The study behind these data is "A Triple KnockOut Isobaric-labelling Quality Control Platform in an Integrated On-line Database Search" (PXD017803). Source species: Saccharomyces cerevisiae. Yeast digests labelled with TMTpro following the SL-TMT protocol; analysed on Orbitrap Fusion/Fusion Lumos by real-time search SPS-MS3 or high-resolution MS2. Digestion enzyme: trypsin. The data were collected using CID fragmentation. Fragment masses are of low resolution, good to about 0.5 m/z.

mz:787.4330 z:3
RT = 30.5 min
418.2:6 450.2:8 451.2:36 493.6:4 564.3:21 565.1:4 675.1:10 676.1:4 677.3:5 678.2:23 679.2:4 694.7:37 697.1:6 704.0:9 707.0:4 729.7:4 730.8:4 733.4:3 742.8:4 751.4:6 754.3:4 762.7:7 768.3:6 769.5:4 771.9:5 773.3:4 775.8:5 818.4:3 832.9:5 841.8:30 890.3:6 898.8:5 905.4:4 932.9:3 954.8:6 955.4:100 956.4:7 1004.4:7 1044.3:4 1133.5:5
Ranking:
  [+304.2054]-LPSSESVEDTGYLNIK[+304.2054] - firm
Chemical formula: C90[13C]14H170N24[15N]2O35
Theoretical neutral mass: 2359.2732 Da
Precursor error: +1.7 ppm
Cleavages seen: 10 of 15
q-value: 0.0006
Source protein: Tricalbin-3 (TCB3, Q03640)
Taxon: Saccharomyces cerevisiae
Peak identities:
  418.2 b1
  451.2 y1
  564.3 y2
  565.1 y2 M+1
  675.1 b10²⁺
  694.7 b11-H2O²⁺
  704.0 b11²⁺
  771.9 y11²⁺
  818.4 b5
  841.8 b13²⁺
  898.8 b14²⁺
  905.4 b6
  955.4 b15²⁺
  1004.4 b7
  1133.5 b8